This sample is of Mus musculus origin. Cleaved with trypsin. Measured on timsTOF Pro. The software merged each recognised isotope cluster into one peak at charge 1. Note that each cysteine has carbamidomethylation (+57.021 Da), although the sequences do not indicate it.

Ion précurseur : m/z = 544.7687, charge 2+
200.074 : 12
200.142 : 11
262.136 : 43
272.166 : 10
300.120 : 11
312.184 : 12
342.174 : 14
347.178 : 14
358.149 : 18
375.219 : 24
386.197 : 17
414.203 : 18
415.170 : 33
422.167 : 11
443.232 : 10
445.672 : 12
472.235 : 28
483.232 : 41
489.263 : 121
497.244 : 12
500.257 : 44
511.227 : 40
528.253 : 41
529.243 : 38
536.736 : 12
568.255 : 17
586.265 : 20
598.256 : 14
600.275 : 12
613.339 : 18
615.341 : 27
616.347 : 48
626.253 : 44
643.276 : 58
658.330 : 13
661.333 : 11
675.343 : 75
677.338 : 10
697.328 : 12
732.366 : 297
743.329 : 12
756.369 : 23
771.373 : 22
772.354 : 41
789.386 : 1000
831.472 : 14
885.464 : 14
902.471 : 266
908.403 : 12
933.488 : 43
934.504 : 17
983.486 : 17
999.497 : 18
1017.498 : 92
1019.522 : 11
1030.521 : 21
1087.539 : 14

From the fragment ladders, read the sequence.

A neutral mass of 1087.523 Da follows from the precursor at m/z 544.7687 with charge 2+.

y ladder, read from the C-terminal end, beginning with water plus a proton (19.018):
y2 262.136: +243.118 = a mass that would fit D + K, or G + W, or R + S
y3 375.219: +113.083 = L/I
y4 489.263: +114.044 = N
y5 675.343: +186.080 = W
y6 732.366: +57.023 = G
y7 789.386: +57.020 = G
y8 902.471: +113.085 = L/I
y9 1017.498: +115.027 = D
Remaining mass between the last y ion and MH+: 71.03 = A

Stepping through the b ions from the N-terminus, beginning from a proton (1.007):
b? 414.203: +413.196 = an unresolved gap
b? 600.275: +186.072 = W

Putting the steps together: ADLGGWNL<243.118>. This is not a full sequence. L stands for leucine or isoleucine, which have the same mass.

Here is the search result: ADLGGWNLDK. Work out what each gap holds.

DK weighs 243.122, for the gap of 243.118.
Peptide mass: 1087.530 Da (calculated).

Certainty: firm
Fragment ions: 262.14 y2, 358.15 int GWN, 375.22 y3, 386.20 y7-H2O++, 414.20 b5, 415.17 int GGWN, 472.24 y4-NH3, 489.26 y4, 600.28 b6, 675.34 y5, 732.37 y6, 771.37 y7-H2O, 772.35 y7-NH3, 789.39 y7, 902.47 y8, 999.50 y9-H2O, 1017.50 y9